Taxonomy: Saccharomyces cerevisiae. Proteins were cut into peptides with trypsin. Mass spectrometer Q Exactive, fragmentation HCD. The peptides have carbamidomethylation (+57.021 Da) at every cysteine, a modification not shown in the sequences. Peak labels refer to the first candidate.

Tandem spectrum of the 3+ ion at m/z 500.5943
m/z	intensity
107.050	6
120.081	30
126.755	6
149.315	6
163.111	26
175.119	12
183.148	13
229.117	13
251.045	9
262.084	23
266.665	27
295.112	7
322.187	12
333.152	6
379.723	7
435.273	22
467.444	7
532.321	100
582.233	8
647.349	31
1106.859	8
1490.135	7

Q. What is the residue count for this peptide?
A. It contains 12 residues.

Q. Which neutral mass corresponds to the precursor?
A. The value is 1498.761 Da, the product of (m/z − 1.00728) and 3.

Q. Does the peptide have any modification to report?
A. Yes, this peptide has oxidation on M4.

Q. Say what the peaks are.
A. [(532.321, "y4"), (647.349, "y5"), (120.081, "imm F"), (266.665, "y4++"), (262.084, "int NM(ox)"), (435.273, "y3"), (229.117, "int LD"), (175.119, "y1"), (322.187, "y2"), (295.112, "int M(ox)F"), (333.152, "b3")]

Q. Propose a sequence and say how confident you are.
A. AFNM(ox)FILDPIFR
Confidence: 0.99

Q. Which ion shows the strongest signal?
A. m/z 532.321 corresponds to y4, i.e. the last 4 residues (PIFR), charge 1+.

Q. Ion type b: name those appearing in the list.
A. b3.

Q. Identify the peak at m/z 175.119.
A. Peak m/z 175.119 -> y1: the last residue (R), charge 1+.

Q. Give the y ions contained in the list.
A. y1, y2, y3, y4 and y5.